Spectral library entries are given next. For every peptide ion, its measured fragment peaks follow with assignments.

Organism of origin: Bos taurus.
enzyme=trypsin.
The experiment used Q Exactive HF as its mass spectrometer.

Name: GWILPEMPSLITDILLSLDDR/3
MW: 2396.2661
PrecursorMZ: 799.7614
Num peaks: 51
175.119 237 y1
199.107 71 PE-CO internal
199.180 103
201.123 55 SL internal
210.709 42
216.114 119 a2
227.102 286 PE internal
233.951 40
236.094 44
244.080 52
244.108 999 b2
290.145 350 y2
303.556 79
312.172 85
327.206 43
340.191 43
357.191 833 b3
358.142 147 PEM internal
361.434 46
405.172 106 y3
411.203 58
411.260 88 PSLI internal
414.269 59
470.277 111 b4
518.255 168 y4
556.337 50
605.287 642 y5
609.324 72
627.332 94 PSLITD internal
655.312 90 PEMPSL internal
701.352 52 y6-NH3
718.369 506 y6
740.404 62
768.393 150
827.407 84 b7
831.452 377 y7
851.443 83
869.462 60
881.475 62
944.538 160 y8
984.466 183
994.524 58
1012.516 51
1059.558 141 y9
1097.562 121
1160.602 256 y10
1210.617 52
1273.705 103 y11
1570.864 192 y14
1610.704 56
2020.225 50
Match confidence: 0.99